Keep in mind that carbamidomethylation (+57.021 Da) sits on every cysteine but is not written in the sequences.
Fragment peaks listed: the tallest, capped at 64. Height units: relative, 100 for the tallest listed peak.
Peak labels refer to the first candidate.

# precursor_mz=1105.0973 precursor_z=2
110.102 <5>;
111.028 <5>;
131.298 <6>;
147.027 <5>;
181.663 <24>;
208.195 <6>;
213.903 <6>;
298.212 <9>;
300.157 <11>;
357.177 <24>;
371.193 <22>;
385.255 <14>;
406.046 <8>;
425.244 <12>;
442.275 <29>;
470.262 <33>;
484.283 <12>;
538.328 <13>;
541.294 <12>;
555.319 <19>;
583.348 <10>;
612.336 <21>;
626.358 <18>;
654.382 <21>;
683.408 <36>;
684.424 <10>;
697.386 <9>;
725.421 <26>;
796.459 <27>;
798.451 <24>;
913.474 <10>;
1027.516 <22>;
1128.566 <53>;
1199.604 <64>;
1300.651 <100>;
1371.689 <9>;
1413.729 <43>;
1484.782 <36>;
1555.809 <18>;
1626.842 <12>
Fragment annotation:
* 385.255 = y3 +PLR
* 442.275 = y4 +G
* 798.451 = y7 +DQL
* 913.474 = y8 +D
* 1027.516 = y9 +N
* 1128.566 = y10 +T
* 1199.604 = y11 +A
* 1300.651 = y12 +T
* 1413.729 = y13 +L
* 1484.782 = y14 +A
* 1555.809 = y15 +A
* 1626.842 = y16 +A
* 357.177 = b4
* 470.262 = b5 +L
* 583.348 = b6 +I
* 654.382 = b7 +A
* 725.421 = b8 +A
* 796.459 = b9 +A
* 298.212 = internal LIA
* 300.157 = internal ADL
Putative peptide: AVADLIAAALTATNDDQLGPLR [very strong, 99%]
Modified residues: none
Elemental formula: C95H161N27O33
Theoretical neutral mass: 2208.1750 Da
Mass error: +2.3 ppm
Explained intensity: 70%
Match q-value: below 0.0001
From protein: Serine hydroxymethyltransferase 2 (glyA2, P9WGI7)
Taxon: Mycobacterium tuberculosis
Precursor neutral mass: 2208.180 Da
Order taken from the database: A1-D4, D16-L18, P20-R22

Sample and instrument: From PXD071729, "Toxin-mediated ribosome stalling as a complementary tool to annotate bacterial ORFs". The sample was sourced from Mycobacterium tuberculosis H37Rv. The digestion used trypsin. The mass spectrometer used for acquisition was Orbitrap Eclipse.